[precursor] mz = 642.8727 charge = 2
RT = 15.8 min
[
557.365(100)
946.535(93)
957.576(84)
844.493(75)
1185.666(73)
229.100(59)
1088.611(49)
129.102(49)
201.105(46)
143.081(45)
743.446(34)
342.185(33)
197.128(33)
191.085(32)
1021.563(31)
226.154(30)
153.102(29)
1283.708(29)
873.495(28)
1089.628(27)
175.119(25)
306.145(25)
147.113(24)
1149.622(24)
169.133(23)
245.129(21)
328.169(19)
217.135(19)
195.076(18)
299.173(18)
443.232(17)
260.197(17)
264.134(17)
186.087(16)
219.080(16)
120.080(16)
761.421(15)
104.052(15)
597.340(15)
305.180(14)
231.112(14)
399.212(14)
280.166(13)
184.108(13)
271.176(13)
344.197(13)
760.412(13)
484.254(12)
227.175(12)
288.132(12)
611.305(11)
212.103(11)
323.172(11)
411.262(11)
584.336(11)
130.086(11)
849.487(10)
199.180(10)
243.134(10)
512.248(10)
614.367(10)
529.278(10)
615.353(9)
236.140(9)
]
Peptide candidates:
#1 VPMLTWPSLLK - 99%
Chemical formula: C62H101N13O14S; Theoretical neutral mass: 1283.7312 Da; Share of listed intensity explained: 42%; Cleavages seen: 8 of 10; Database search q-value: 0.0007; Measured neutral mass: 1283.731 Da
Peak annotations:
mz,ion
147.113,y1
260.197,y2
557.365,y5
743.446,y6
844.493,y7
957.576,y8
1088.611,y9
1185.666,y10
197.128,b2
328.169,b3
129.102,y1-H2O
130.086,y1-NH3
584.336,y10-H2O^2+
169.133,a2
342.185,int(PML)
411.262,int(PSLL)
443.232,int(PMLT)
484.254,int(WPSL)
104.052,immonium M

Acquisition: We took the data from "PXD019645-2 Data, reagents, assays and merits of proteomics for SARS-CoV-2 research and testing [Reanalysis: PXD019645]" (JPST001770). The study provides deep-scale proteomes of cell lines used in SARS-CoV-2 research (Calu-3, Caco-2, ACE2-transfected A549 and Vero E6) and follows proteome changes in Vero E6 cells on viral infection. It also builds spectral libraries for DIA and PRM assays of SARS-CoV-2 proteins. The digest was prepared with trypsin. Analysis was carried out on Orbitrap Fusion Lumos.